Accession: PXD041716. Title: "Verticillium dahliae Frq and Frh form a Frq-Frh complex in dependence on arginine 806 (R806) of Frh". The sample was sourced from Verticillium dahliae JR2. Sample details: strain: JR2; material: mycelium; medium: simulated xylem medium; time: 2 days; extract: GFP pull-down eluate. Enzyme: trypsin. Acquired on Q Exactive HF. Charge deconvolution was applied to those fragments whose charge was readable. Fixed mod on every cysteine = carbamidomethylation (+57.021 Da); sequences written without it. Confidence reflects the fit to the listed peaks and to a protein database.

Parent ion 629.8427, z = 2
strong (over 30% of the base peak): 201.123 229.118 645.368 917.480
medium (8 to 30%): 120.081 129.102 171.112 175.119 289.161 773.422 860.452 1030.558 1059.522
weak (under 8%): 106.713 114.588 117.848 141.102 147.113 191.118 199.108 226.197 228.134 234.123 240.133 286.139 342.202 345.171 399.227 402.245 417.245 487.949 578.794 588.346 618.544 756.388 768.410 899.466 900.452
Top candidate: DLIGSQGSVINR, probability 0.99
Modified residues: none | Theoretical neutral mass: 1257.6677 Da | Error: +2.5 ppm | Share of listed intensity explained: 80% | Cleavages seen: 9 of 11 | Order taken from the database: D1-L2, S8-V9
What each peak is: y9 917.480, a2 201.123, b2 229.118, y6 645.368, y1 175.119, y8 860.452, y7 773.422, y10 1030.558, internal-IG 171.112, y2 289.161, internal-IN 228.134, y5 588.346, y3 402.245, y9-NH3 900.452, y9-H2O 899.466, b3 342.202, b4 399.227